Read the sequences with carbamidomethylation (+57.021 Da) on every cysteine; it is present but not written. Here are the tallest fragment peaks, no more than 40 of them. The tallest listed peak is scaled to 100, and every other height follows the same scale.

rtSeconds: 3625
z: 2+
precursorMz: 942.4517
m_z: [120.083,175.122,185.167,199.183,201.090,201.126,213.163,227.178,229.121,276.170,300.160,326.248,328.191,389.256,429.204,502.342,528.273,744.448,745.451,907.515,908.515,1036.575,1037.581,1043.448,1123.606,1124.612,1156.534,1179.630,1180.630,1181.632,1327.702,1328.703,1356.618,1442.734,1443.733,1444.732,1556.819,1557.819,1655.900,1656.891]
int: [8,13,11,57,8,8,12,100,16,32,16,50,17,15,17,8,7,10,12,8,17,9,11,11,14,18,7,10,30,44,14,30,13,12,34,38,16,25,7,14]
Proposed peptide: DLAEVAEIM[Oxidation]SEFDEAAK
Conf.: 90%
Elemental formula: C80H126N18O32S
Theoretical neutral mass: 1882.8506 Da
Precursor mass error: +20.3 ppm
Share of listed intensity explained: 13%
Bonds covered: 6 of 16
Source protein: Bifunctional oligoribonuclease/PAP phosphatase NrnA (RAK27_06335, A0AAW9K178)
Observed mass: 1882.889 Da
Order taken from the database: D1-L2, A6-E7, M9-K17
Peak labels:
- immonium F, 120.08
- a2, 201.13
- b2, 229.12
- b3, 300.16
- b4, 429.20
- b5, 528.27
- y9, 1043.45
- y10, 1156.53
- y12, 1356.62

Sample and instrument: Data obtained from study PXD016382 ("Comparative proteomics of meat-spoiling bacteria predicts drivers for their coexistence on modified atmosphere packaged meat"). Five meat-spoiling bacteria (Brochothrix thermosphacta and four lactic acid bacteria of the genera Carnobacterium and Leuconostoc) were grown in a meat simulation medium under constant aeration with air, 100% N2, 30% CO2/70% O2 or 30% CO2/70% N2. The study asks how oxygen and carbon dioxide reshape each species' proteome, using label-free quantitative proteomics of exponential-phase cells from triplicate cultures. Experimental condition: material: bacterial cells; medium: meat simulation medium; time: exponential growth phase. Enzyme: trypsin. Measured on Q Exactive HF-X (HCD).